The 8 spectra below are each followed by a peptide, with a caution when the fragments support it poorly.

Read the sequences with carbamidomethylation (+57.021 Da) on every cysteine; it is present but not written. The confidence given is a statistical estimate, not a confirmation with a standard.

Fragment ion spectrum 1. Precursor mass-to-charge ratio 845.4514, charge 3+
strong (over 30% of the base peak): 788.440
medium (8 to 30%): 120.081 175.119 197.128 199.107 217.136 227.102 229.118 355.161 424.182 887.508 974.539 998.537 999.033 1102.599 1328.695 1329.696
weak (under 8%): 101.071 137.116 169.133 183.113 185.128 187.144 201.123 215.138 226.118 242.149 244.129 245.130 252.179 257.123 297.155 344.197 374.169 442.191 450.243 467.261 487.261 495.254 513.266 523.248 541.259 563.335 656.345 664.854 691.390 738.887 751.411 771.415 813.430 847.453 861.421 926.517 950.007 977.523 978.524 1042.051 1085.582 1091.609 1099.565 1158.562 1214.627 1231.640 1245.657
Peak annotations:
175.119 y1
450.243 y3
563.335 y4
691.390 y6
788.440 y7
887.508 y8
974.539 y9
1102.599 y10
1231.640 y11
1328.695 y12
664.854 y12++
771.415 y7-NH3
1085.582 y10-NH3
169.133 internal PV-CO
185.128 internal AL
187.144 internal LT-CO
197.128 internal PV
199.107 internal PE-CO
215.138 internal LT
226.118 internal PGA
227.102 internal PE
242.149 internal LQ
245.130 internal FP
355.161 internal PEQ
374.169 internal FPE
442.191 internal PEQS
467.261 internal PGALQ
541.259 internal PEQSV
101.071 imm(Q)
120.081 imm(F)
1329.696 y12 M+1
Suggested sequence: [Gln->pyro-Glu]-QNPVPGLRLTFPEQSVPGALQFR
How sure: highly likely, 90%
PTMs: cyclisation to pyroglutamate on the N-terminus; Error: -4.6 ppm; Matched intensity: 70%; Measured neutral mass: 2533.332 Da

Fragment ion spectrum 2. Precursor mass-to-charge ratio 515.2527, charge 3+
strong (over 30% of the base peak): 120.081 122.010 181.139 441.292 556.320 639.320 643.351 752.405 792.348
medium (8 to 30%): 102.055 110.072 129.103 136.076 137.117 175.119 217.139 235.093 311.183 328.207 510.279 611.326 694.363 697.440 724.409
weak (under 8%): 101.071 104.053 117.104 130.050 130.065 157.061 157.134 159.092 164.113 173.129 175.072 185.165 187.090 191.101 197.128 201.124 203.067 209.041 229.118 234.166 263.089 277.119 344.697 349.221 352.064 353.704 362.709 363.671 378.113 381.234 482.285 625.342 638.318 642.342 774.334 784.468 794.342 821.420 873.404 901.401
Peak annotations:
363.671 y6++
873.404 y7
129.103 y1-H2O
102.055 imm(E)
120.081 imm(F)
Suggested sequence: FLEPSPFSEEFSK
How sure: about even, 60%
Measured neutral mass: 1542.736 Da

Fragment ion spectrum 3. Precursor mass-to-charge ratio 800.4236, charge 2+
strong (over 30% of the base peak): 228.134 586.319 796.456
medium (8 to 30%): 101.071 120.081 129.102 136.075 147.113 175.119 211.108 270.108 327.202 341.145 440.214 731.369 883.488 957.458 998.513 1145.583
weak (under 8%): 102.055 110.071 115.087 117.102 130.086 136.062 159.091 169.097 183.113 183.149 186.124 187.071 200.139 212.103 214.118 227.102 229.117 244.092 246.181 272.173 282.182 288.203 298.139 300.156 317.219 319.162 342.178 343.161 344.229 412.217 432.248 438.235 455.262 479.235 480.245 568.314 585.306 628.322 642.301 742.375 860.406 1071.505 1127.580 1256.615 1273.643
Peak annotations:
147.113 y1
246.181 y2
317.219 y3
432.248 y4
586.319 y6
796.456 y8
883.488 y9
998.513 y10
1145.583 y11
1273.643 y12
228.134 b2
327.202 b3
455.262 b4
129.102 y1-H2O
130.086 y1-NH3
568.314 y6-H2O
1127.580 y11-H2O
1256.615 y12-NH3
628.322 y12-H2O++
211.108 b2-NH3
438.235 b4-NH3
585.306 b5-NH3
200.139 a2
186.124 internal NV-CO
187.071 internal DA
214.118 internal NV
244.092 internal GDA
270.108 internal PGD
341.145 internal PGDA
342.178 internal NVQ
343.161 internal GDAV
440.214 internal PGDAV
480.245 internal PLPGD
101.071 imm(Q)
120.081 imm(F)
Suggested sequence: LNVQFN[Deamidated]SPLPGDAVK
How sure: almost certain, 99%
PTMs: deamidation on N6; Error: +1.4 ppm; Matched intensity: 76%; Measured neutral mass: 1598.833 Da

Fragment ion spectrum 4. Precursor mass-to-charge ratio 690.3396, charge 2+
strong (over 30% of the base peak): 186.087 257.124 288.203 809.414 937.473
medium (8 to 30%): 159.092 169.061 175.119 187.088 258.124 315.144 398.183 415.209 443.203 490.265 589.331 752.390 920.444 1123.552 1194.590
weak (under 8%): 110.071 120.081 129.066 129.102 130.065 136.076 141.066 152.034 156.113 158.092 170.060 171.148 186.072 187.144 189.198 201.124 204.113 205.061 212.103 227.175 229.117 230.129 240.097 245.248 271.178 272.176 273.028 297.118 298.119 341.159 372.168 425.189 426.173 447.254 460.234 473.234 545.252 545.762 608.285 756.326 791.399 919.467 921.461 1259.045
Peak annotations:
175.119 y1
288.203 y2
490.265 y4
589.331 y5
752.390 y6
809.414 y7
937.473 y8
1123.552 y9
1194.590 y10
186.087 b2
257.124 b3
443.203 b4
271.178 y2-NH3
473.234 y4-NH3
791.399 y7-H2O
919.467 y8-H2O
920.444 y8-NH3
460.234 y8-H2O++
169.061 b2-NH3
240.097 b3-NH3
425.189 b4-H2O
426.173 b4-NH3
158.092 a2
415.209 a4
201.124 internal DI-CO
229.117 internal DI
230.129 internal AW-CO
258.124 internal AW
315.144 internal WQ
372.168 internal WQG
136.076 imm(Y)
159.092 imm(W)
Suggested sequence: GQAWQGYVSDIR
How sure: almost certain, 99%
PTMs: none; Error: +1.2 ppm; Matched intensity: 86%; Measured neutral mass: 1378.665 Da

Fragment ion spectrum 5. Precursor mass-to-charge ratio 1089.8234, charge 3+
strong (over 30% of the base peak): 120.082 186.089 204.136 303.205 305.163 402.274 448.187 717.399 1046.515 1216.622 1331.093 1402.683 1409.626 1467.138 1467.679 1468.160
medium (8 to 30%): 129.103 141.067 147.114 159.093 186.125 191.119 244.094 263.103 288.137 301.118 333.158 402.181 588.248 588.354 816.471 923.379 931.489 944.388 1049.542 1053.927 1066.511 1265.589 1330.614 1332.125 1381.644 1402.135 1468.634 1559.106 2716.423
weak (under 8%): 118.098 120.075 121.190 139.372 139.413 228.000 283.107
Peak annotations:
147.114 y1
204.136 y2
303.205 y3
402.274 y4
588.354 y5
717.399 y6
816.471 y7
931.489 y8
1046.515 y9
1216.622 y11
1402.683 y13
129.103 y1-H2O
186.125 y2-H2O
1330.614 y26-NH3++
1409.626 y28-NH3++
1467.138 y29-NH3++
186.089 internal GAG
244.094 internal GEG
263.103 internal FD
120.082 imm(F)
159.093 imm(W)
Suggested sequence: [Acetyl]-GAFDGTMNGPFGHGYGEGAGEGIDDVEWVVGK
How sure: highly likely, 90%
PTMs: acetylation on the N-terminus; Error: +7.1 ppm; Matched intensity: 54%; Measured neutral mass: 3266.448 Da

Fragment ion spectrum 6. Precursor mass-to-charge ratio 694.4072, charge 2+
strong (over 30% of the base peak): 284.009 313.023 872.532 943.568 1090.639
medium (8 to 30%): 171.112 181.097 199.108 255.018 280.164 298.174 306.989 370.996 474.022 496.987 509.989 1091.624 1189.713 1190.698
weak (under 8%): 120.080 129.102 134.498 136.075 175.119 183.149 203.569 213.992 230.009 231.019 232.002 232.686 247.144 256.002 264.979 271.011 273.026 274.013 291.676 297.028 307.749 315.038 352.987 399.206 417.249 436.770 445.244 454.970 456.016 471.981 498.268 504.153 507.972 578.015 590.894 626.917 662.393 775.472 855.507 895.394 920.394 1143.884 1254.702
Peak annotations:
175.119 y1
662.393 y5
775.472 y6
872.532 y7
436.770 y7++
943.568 y8
1090.639 y9
1189.713 y10
199.108 b2
298.174 b3
445.244 b4
855.507 y7-NH3
181.097 b2-H2O
280.164 b3-H2O
498.268 b5-H2O
171.112 a2
417.249 a4
247.144 internal VF
120.080 imm(F)
Suggested sequence: PTVFAPILNFLR
How sure: almost certain, 99%
PTMs: none; Error: -1.8 ppm; Matched intensity: 51%; Measured neutral mass: 1386.800 Da

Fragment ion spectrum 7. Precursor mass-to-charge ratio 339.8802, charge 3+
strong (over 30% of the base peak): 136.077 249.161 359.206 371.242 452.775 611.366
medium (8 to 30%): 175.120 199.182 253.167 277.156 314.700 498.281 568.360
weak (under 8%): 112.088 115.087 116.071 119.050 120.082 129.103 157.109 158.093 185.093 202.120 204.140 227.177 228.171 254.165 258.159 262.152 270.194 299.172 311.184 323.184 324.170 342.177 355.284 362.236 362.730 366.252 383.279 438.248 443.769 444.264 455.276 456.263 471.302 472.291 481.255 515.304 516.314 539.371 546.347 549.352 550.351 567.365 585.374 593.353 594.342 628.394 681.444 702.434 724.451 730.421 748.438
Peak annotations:
175.120 y1
262.152 y2
359.206 y3
515.304 y4
258.159 y4++
628.394 y5
314.700 y5++
371.242 y6++
452.775 y7++
277.156 b2
157.109 y1-H2O
158.093 y1-NH3
342.177 y3-NH3
498.281 y4-NH3
611.366 y5-NH3
724.451 y6-NH3
362.236 y6-H2O++
362.730 y6-NH3++
443.769 y7-H2O++
444.264 y7-NH3++
249.161 a2
185.093 internal PS
199.182 internal IL-CO
227.177 internal IL
270.194 internal LR
383.279 internal ILR
546.347 internal YILR
112.088 imm(R-NH3)
136.077 imm(Y)
Suggested sequence: LYILRPSR
How sure: almost certain, 99%
PTMs: none; Error: +5.6 ppm; Matched intensity: 83%; Measured neutral mass: 1016.619 Da

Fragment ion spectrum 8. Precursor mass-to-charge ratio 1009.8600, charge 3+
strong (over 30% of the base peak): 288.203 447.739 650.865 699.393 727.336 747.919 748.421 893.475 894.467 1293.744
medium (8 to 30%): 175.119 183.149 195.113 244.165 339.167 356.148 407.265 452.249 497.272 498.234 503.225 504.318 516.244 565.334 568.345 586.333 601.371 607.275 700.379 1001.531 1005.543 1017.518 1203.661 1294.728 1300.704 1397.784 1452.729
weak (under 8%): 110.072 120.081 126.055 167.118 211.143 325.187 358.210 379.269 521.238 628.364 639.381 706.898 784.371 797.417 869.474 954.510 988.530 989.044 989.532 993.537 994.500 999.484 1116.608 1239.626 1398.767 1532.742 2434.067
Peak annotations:
175.119 y1
288.203 y2
797.417 y7
894.467 y8
447.739 y8++
993.537 y9
497.272 y9++
650.865 y12++
1397.784 y13
699.393 y13++
747.919 y14++
1005.543 y19++
407.265 internal PPLV
504.318 internal PPPLV
516.244 internal PPSFS
601.371 internal PPPPLV
607.275 internal PPAPED
120.081 imm(F)
748.421 y14++ M+1
Suggested sequence: [Acetyl]-SGSFAPISQTPPSFSPPPPLVPPAPEDLR
How sure: highly likely, 90%
PTMs: acetylation on the N-terminus; Error: +6.3 ppm; Matched intensity: 52%; Measured neutral mass: 3026.558 Da

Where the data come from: The sample was prepared from Homo sapiens. The experiment used HCD for fragmentation.